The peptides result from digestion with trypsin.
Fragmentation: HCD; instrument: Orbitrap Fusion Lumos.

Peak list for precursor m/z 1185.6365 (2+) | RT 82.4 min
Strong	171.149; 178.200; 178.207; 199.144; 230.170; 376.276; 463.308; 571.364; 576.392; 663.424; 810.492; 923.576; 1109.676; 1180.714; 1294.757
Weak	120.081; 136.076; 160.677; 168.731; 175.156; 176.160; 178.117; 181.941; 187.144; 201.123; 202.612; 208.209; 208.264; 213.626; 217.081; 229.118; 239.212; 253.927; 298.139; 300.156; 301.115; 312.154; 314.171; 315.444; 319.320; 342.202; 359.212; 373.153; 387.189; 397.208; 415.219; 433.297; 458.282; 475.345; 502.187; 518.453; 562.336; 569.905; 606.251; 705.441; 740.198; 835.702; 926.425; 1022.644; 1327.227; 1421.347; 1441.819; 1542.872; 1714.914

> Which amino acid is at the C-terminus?
Lysine, symbol K.

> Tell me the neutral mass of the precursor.
The calculation (m/z − 1.00728) × 2 returns 2369.258 Da.

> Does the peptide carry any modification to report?
Yes, namely a TMT 6/10/11-plex tag on K21.

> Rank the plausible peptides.
VVDTLGAGDTFNASVIFSLSK[+229.1629] 99%

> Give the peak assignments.
120.081 (F immonium); 171.149 (a2); 199.144 (b2); 201.123 (int. SL); 217.081 (int. DT); 230.170 (tag ion); 301.115 (int. GAGD); 314.171 (b3); 376.276 (y1); 387.189 (int. DTLG); 397.208 (b4-18); 415.219 (b4); 463.308 (y2); 576.392 (y3); 663.424 (y4); 810.492 (y5); 923.576 (y6); 1022.644 (y7); 1109.676 (y8); 1180.714 (y9); 1294.757 (y10); 1441.819 (y11); 1542.872 (y12); 1714.914 (y14)

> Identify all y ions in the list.
y1, y2, y3, y4, y5, y6, y7, y8, y9, y10, y11, y12 and y14.